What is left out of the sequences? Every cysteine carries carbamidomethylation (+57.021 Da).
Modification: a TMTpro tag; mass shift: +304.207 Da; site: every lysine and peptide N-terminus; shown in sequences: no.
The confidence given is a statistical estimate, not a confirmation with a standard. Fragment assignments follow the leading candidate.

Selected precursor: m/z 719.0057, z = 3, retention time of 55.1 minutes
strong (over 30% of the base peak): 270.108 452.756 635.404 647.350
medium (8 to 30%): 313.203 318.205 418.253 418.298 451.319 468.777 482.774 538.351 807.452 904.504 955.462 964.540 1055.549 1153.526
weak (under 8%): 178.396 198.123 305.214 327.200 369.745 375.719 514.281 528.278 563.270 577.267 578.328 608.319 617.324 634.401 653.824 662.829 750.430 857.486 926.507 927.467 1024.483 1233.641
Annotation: y1 (451.319); y2 (538.351); y3 (635.404); y3^2 (318.205); y4 (750.430); y4^2 (375.719); y5 (807.452); y6 (904.504); y6^2 (452.756); b1 (418.298); b2 (578.328); b5 (955.462); b3-H3PO4 (647.350); b5-H3PO4 (857.486); b6-H3PO4 (1024.483); b7-H3PO4 (1153.526); a5 (927.467); internal PGD (270.108); intact tag (305.214)
Call: LCS(ph)PLS(ph)EPGDPSK, 0.99
Mods: phosphorylation on S3 and phosphorylation on S6; Theoretical neutral mass: 2153.9966 Da; Precursor mass error: -0.6 ppm; Backbone bonds with an ion: 9 of 12; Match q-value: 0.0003; Protein: Zinc finger protein 318 (ZNF318, Q5VUA4); Location: 2187-2199; Taxon: Homo sapiens

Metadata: The sample was prepared from Homo sapiens. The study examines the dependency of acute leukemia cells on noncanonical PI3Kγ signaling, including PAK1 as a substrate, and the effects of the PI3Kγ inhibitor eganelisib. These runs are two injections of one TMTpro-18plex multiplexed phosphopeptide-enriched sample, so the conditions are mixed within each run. Conditions of this sample: extract: phosphopeptide enrichment (Fe-NTA). Protease for the digest: trypsin. Instrument = Orbitrap Fusion Lumos; fragmentation = HCD.